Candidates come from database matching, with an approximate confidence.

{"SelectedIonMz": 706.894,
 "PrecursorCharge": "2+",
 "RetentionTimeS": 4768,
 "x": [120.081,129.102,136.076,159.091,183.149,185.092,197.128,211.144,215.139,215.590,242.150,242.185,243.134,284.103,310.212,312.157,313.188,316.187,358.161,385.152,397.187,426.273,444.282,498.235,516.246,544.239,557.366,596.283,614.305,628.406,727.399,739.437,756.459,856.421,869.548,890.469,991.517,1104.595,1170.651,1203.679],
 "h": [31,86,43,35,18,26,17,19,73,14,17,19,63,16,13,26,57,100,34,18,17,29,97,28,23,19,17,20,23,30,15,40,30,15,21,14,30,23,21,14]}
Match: IES[Formyl]WLQAIKPSL
Est. probability: 90%
Modifications: formylation on S3
Formula: C66H105N15O19
Share of listed intensity explained: 61%
Protein match: Flavodoxin (PBR_2474, D8DZB4)
Ions assigned: 159.09: immonium W, 185.09: int PS, 215.14: a2, 242.15: int LQ, 242.19: int IK, 243.13: b2, 313.19: int LQA, 316.19: y3, 358.16: b3, 426.27: y4-H2O, 444.28: y4, 516.25: a4, 544.24: b4, 557.37: y5, 628.41: y6, 739.44: y7-NH3, 756.46: y7, 856.42: b7, 869.55: y8, 1170.65: y10

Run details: The sample was prepared from Segatella baroniae B14. Proteins were proteolysed with trypsin. Which instrument and fragmentation? Q Exactive HF and HCD.